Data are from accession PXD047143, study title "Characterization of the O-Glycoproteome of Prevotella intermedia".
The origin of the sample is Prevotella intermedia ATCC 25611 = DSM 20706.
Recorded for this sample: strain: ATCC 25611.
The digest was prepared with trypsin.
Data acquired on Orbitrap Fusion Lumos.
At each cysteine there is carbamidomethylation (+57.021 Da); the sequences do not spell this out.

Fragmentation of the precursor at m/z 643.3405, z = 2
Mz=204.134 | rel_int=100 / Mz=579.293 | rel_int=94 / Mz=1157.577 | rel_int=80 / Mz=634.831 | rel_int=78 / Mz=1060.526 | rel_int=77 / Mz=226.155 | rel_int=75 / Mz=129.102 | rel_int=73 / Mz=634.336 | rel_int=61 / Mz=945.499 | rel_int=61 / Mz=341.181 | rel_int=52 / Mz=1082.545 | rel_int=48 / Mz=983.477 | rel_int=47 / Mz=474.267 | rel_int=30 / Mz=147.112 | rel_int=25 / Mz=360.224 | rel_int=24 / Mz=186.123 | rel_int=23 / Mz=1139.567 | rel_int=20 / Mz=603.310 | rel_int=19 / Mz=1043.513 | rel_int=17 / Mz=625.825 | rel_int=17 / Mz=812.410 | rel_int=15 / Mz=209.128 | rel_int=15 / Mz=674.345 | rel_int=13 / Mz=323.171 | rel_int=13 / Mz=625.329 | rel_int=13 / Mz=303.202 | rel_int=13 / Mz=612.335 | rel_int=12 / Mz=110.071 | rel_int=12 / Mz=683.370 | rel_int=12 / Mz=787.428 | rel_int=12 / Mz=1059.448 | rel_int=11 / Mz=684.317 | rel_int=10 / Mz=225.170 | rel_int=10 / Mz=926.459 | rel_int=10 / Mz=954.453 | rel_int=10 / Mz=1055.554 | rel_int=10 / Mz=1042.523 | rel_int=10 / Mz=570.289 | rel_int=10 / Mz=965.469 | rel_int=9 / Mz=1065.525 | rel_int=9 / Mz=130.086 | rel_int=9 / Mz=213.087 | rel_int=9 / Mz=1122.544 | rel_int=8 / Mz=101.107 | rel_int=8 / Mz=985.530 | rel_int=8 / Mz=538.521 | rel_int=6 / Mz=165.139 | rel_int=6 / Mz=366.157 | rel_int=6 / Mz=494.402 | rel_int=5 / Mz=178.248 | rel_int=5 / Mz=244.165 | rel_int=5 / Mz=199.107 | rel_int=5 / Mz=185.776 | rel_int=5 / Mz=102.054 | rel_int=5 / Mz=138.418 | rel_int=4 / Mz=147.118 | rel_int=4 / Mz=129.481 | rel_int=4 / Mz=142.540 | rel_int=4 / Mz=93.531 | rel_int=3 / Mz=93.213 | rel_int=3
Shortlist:
1. KPN[Deamidated]GTLAENGVGK | 99%
Modifications: deamidation on N3
Molecular formula: C54H92N16O20
Precursor error: -0.7 ppm
Explained intensity: 86%
Bond coverage: 11 of 12
Peaks accounted for:
y2: 204.134
y12++: 579.293
y12: 1157.577
p-NH3++: 634.831
y11: 1060.526
b2: 226.155
y1-H2O: 129.102
p-H2O++: 634.336
y10: 945.499
b3: 341.181
b11: 1082.545
b10: 983.477
y5: 474.267
y1: 147.112
y4: 360.224
y2-H2O: 186.123
b12: 1139.567
y6: 603.310
b8: 812.410
b2-NH3: 209.128
y7: 674.345
b3-H2O: 323.171
y3: 303.202
b6: 612.335
b7: 683.370
y8: 787.428
b9: 926.459
y11-H2O: 1042.523
b12++: 570.289
b10-H2O: 965.469
b11-NH3: 1065.525
y1-NH3: 130.086
internal PN[Deamidated]: 213.087
b12-NH3: 1122.544
a1: 101.107
imm(E): 102.054